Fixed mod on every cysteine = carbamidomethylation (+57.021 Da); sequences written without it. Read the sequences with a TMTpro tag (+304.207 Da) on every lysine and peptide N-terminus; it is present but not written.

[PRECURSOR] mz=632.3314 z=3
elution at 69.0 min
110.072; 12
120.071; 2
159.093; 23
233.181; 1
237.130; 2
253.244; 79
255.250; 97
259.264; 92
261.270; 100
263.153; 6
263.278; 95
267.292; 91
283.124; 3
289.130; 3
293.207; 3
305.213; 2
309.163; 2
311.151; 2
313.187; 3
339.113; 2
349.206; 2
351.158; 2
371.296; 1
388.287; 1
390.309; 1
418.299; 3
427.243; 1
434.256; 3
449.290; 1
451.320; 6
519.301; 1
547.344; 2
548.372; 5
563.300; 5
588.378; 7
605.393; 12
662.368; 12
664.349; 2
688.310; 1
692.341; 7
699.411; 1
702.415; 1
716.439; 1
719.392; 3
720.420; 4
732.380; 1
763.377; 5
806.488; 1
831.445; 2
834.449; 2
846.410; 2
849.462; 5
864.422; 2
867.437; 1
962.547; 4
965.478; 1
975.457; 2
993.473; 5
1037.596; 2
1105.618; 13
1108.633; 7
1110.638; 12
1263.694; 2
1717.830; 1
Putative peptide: EEEATEWQHK [0.90]
Chemical formula: C71[13C]14H129N17[15N]4O27 | Mass error: +0.3 ppm | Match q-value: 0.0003 | Observed mass: 1893.972 Da
Identified fragments:
y1: 451.320
y2: 588.378
y3: 716.439
b1: 434.256
b2: 563.300
b3: 692.341
b4: 763.377
b5: 864.422
b6: 993.473
y3-17: 699.411
b5-18: 846.410
b6-18: 975.457
a3: 664.349
a6: 965.478
imm H: 110.072
imm W: 159.093
intact tag: 305.213

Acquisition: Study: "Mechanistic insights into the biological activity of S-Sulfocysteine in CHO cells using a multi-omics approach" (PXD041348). The specimen is from Cricetulus griseus. Conditions of this sample: run type: fraction series; strain: CHO-K1 GS; material: cells; extract: tryptic peptides, high pH reversed-phase fraction; fraction: fraction 1. Digestion was done with trypsin. Acquisition instrument: timsTOF Pro.